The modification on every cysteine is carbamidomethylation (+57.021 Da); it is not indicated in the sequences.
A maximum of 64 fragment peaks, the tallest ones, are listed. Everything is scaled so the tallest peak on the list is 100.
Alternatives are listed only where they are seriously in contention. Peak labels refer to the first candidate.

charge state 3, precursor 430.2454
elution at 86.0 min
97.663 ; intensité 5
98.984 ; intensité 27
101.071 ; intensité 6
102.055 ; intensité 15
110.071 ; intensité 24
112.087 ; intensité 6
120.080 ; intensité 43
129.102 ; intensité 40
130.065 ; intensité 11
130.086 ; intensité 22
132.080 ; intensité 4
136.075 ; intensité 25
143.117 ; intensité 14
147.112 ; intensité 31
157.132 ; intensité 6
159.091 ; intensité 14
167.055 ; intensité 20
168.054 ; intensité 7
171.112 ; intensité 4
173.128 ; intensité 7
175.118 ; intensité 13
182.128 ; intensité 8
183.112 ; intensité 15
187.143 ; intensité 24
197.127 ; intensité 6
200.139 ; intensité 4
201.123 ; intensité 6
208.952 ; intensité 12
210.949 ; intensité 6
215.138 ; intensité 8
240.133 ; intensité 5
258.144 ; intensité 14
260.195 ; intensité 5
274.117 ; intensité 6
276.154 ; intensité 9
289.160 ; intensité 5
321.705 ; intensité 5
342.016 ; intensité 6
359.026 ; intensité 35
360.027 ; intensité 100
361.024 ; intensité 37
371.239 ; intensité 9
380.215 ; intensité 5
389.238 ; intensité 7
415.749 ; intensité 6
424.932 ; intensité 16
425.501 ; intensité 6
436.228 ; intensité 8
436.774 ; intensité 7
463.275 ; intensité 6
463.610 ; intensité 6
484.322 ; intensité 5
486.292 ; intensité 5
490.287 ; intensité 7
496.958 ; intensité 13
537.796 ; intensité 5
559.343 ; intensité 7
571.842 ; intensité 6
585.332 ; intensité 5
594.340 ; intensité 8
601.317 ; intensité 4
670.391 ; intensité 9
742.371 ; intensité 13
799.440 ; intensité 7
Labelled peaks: 147.112 y1 +K; 276.154 y2 +E; 389.238 y3 +L; 490.287 y4 +T; 537.796 y8^2; 594.340 y9^2 +L; 215.138 b2 +TL; 371.239 b3 +R; 484.322 b4 +I; 799.440 b6 +WE; 129.102 y1-H2O; 130.086 y1-NH3; 258.144 y2-H2O; 601.317 y5-H2O; 585.332 y9-H2O^2; 197.127 b2-H2O; 187.143 a2; 102.055 imm(E); 112.087 imm(R-NH3); 159.091 imm(W)
ID: TLRIWETLEK
Confidence: 99%
Mods: none | Theoretical neutral mass: 1287.7187 Da | Error: -3.3 ppm | Share of listed intensity explained: 30% | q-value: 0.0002 | Observed mass: 1287.714 Da | Residues whose order the peaks leave open: W5-E6

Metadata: Conditions of this sample: organism: Homo sapiens; material: dental calculus (archaeological). The peptides come from proteins digested with trypsin. MS instrument: Q Exactive Plus | fragmentation: HCD.